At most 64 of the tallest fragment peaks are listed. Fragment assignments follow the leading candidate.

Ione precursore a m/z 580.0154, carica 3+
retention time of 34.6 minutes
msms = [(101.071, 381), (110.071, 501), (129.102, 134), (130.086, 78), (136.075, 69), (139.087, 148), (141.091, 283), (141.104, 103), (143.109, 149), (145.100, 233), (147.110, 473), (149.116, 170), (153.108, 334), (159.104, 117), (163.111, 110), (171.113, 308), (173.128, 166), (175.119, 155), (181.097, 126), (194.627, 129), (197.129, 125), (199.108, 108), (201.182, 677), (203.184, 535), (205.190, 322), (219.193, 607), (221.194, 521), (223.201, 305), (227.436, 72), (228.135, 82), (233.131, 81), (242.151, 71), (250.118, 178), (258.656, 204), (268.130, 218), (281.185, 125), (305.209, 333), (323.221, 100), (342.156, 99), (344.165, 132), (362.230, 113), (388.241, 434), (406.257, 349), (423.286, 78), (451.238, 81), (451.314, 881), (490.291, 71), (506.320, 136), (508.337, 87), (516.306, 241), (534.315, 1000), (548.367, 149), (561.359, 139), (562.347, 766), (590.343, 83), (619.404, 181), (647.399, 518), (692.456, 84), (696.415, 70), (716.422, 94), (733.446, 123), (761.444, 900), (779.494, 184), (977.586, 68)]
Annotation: 101.071 [immonium Q] | 305.209 [tag ion] | 406.257 [b1] | 451.314 [y1] | 506.320 [a2] | 516.306 [b2-H2O] | 534.315 [b2] | 561.359 [y2-H2O] | 562.347 [y2-NH3] | 619.404 [a3] | 647.399 [b3] | 692.456 [y3] | 733.446 [a4] | 761.444 [b4] | 779.494 [y4] | 977.586 [y6]
Candidates, best first:
- [iTRAQ8plex]-TQLNPTSLQK[iTRAQ8plex]: firm
Mods: an iTRAQ 8-plex tag on the N-terminus and an iTRAQ 8-plex tag on K10
Elemental formula: C62[13C]14H132N20[15N]2O23
Calculated mass: 1737.0246 Da
Error: -0.1 ppm
Intensity explained: 40%
Cleavages seen: 7 of 9
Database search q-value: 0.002

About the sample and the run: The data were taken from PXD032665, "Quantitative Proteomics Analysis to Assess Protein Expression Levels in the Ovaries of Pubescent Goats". organism=Capra hircus. The sample: strain: Anhui white goat; material: ovary; itraq mix: prepubertal and pubertal ovaries. Proteins were proteolysed with trypsin. MS instrument: Q Exactive HF.